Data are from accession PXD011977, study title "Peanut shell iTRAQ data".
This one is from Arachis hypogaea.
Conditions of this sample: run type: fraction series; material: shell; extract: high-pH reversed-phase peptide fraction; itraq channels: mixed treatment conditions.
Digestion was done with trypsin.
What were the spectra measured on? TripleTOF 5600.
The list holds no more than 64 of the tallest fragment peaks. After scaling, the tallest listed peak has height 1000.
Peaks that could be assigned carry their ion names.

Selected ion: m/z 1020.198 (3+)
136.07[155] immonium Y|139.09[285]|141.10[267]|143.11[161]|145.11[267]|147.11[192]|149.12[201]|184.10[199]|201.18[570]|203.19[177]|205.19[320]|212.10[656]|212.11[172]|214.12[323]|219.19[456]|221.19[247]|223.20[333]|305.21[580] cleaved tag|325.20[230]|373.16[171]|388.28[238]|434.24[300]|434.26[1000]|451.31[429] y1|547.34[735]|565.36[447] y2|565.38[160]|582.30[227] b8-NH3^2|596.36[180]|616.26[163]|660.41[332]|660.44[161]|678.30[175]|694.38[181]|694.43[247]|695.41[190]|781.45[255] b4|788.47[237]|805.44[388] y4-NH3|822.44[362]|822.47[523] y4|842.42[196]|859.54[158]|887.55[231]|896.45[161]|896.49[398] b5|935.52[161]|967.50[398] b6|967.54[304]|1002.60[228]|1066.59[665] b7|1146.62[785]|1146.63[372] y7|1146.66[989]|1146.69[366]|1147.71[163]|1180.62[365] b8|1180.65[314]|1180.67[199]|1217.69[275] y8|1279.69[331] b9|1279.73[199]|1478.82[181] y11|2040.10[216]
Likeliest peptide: K[+304.2054]YGQDAVNVGDEGGFAPNIQENK[+304.2054]
P(correct): 0.99
Modified residues: an iTRAQ 8-plex tag on K1 and an iTRAQ 8-plex tag on K23
Theoretical neutral mass: 3057.5617 Da
Neutral mass: 3057.572 Da
Stretches of unproven order: K1-Q4, G10-E12, G13-F15, P17-I19, Q20-E21